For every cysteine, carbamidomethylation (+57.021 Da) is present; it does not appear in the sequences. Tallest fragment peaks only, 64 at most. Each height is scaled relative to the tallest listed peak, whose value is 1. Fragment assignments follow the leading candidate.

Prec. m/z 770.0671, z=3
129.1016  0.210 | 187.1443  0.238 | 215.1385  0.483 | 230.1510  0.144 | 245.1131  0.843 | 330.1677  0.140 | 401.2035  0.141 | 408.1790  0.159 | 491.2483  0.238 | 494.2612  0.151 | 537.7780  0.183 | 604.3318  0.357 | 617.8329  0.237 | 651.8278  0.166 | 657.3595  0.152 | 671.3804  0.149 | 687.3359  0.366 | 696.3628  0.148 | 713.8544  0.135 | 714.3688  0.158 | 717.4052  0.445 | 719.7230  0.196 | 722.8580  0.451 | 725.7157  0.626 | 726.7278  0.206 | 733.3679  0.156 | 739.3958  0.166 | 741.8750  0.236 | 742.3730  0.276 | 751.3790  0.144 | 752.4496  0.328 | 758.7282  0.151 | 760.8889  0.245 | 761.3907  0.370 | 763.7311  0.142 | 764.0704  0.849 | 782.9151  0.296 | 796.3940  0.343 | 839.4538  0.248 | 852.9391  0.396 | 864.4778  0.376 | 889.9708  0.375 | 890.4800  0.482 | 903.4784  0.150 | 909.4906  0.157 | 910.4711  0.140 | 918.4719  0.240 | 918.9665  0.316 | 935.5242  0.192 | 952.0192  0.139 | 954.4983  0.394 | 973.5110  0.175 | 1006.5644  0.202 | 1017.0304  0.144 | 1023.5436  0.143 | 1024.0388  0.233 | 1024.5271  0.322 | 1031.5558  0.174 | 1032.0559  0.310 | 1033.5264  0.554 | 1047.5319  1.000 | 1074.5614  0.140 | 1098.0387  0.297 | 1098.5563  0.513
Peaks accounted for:
491.25  y4
604.33  y5 +I
717.41  y6 +L
864.48  y7 +F
935.52  y8 +A
1006.56  y9 +A
617.83  y11++ +PM
739.40  y13++ +RS
782.92  y14++ +S
839.45  y15++ +L
889.97  y16++ +T
954.50  y17++ +E
1047.53  y19++ +DA
1098.04  y20++ +T
215.14  b2 +IT
330.17  b3 +D
401.20  b4 +A
494.26  b9++
1074.56  b10 +S
537.78  b10++
651.83  b12++ +PM
687.34  b13++ +A
722.86  b14++ +A
796.39  b15++ +F
852.94  b16++ +L
909.49  b17++ +I
973.51  b18++ +Q
1024.04  b19++ +T
245.11  y2-NH3
713.85  b14-H2O++
187.14  a2
764.07  parent-H2O+++
230.15  internal TK
890.48  y16++ isotope
Suggested sequence: ITDAETLSRSPMAAFLIQTKD (prob. 0.99)
Elemental formula: C100H166N26O34S | Calculated mass: 2307.1780 Da | Error: +0.6 ppm | Matched intensity: 61% | Backbone bonds with an ion: 18 of 20 | Measured neutral mass: 2307.179 Da

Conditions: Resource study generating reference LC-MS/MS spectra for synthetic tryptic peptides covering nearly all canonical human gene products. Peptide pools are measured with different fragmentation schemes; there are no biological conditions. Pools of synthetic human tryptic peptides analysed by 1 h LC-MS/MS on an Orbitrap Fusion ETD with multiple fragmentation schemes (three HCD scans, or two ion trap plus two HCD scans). The sample: run type: standard. Acquired with HCD fragmentation. No biological sample was used; the peptides were synthesised.